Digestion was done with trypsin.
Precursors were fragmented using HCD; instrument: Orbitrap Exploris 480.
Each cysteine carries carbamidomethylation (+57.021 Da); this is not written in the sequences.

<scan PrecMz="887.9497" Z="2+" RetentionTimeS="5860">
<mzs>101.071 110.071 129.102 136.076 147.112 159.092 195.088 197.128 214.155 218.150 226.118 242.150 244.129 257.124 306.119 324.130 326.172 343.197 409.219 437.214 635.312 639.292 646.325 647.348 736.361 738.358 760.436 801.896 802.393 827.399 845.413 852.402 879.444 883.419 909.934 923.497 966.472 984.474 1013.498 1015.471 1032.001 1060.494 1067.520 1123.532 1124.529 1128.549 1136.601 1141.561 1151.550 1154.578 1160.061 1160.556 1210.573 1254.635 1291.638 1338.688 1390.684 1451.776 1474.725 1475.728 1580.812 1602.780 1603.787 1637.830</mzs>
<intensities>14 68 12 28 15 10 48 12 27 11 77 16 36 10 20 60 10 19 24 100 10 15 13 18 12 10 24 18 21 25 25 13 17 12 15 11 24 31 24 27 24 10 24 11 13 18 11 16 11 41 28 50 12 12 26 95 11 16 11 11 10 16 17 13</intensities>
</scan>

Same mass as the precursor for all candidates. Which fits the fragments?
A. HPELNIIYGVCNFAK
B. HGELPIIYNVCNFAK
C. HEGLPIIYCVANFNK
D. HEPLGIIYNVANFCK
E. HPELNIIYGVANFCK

Answer: B

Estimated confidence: 99%
Matched peaks:
- 147.112: y1
- 218.150: y2
- 639.292: y5
- 738.358: y6
- 852.402: y7
- 1015.471: y8
- 1128.549: y9
- 1338.688: y11
- 1451.776: y12
- 1580.812: y13
- 1637.830: y14
- 195.088: b2
- 324.130: b3
- 437.214: b4
- 647.348: b6
- 760.436: b7
- 923.497: b8
- 1136.601: b10
- 129.102: y1-H2O
- 306.119: b3-H2O
- 409.219: a4
- 879.444: parent-NH3^2+
- 110.071: H immonium
- 136.076: Y immonium